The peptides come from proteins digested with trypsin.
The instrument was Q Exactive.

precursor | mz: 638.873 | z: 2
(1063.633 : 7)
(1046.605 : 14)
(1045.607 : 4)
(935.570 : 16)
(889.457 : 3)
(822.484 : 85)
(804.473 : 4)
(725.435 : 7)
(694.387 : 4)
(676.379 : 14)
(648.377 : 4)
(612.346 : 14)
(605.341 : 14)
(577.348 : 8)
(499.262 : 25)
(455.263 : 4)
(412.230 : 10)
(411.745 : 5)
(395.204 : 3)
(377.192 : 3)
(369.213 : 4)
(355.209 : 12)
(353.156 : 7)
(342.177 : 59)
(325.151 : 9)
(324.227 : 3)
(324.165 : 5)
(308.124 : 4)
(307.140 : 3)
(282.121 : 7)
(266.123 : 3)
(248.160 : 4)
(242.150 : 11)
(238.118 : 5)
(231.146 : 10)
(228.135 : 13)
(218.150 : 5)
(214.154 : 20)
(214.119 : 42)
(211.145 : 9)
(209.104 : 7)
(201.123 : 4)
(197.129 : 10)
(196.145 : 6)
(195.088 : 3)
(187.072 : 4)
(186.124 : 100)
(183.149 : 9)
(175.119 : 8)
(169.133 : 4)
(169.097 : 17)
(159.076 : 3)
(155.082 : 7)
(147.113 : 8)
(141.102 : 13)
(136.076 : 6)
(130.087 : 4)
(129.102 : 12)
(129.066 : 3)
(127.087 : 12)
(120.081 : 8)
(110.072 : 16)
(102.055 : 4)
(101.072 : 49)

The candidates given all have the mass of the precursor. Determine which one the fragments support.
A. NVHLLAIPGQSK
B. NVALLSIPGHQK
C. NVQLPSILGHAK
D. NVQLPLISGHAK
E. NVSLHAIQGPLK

The answer is D.

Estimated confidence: 99%
Peak assignments: y1 at 147.11, y2 at 218.15, y3 at 355.21, y4 at 412.23, y5 at 499.26, y6 at 612.35, y7 at 725.44, y8 at 822.48, y8(2+) at 411.75, y9 at 935.57, y10 at 1063.63, b2 at 214.12, b3 at 342.18, b4 at 455.26, y1-18 at 129.10, y1-17 at 130.09, y2-17 at 201.12, y4-17 at 395.20, y8-18 at 804.47, y10-18 at 1045.61, y10-17 at 1046.61, b3-18 at 324.17, b3-17 at 325.15, b6-17 at 648.38, a2 at 186.12, int LP-28 at 183.15, int GH at 195.09, int HA at 209.10, int LP at 211.15, int QL-28 at 214.15, int VQ at 228.14, int QL at 242.15, int GHA at 266.12, int SGH at 282.12, int LPL at 324.23, int SGHA at 353.16, int PLISGH at 605.34, imm. Q at 101.07, imm. H at 110.07